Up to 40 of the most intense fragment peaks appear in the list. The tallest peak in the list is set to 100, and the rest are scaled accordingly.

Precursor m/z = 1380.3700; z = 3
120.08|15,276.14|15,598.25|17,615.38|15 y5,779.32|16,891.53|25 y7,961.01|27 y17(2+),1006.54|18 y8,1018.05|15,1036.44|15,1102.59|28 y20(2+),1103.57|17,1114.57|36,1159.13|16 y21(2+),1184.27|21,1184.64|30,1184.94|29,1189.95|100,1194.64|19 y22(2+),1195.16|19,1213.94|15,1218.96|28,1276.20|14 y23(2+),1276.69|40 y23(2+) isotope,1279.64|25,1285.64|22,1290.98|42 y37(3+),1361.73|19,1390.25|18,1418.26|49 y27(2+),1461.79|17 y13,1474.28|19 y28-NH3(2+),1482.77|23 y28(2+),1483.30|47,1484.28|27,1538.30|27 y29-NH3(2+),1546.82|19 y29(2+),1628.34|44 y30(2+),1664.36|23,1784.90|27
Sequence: (carb)-PKDTSPGSAYQEGGGLYALGLIHANHGGDIIDYLLNQLK
Reliability: highly likely, 90%
Modified residues: carbamylation on the N-terminus
Explained intensity: 43%
Bond coverage: 14 of 38
Protein match: 26S proteasome non-ATPase regulatory subunit 1 (PSMD1, Q99460)
Species: Homo sapiens
Residues the ladder does not order: P1-K2, D3-A9, G13-L16, G20-I22, H23-H26, G27-I31, Y33-L34, L35-K39

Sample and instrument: Derived from Homo sapiens. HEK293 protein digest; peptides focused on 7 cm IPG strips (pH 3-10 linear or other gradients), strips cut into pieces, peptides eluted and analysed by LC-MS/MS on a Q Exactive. Sample conditions: run type: fraction series; strain: HEK293; material: cells; dose: 250 µg peptide; fraction: 02. Acquired with HCD fragmentation.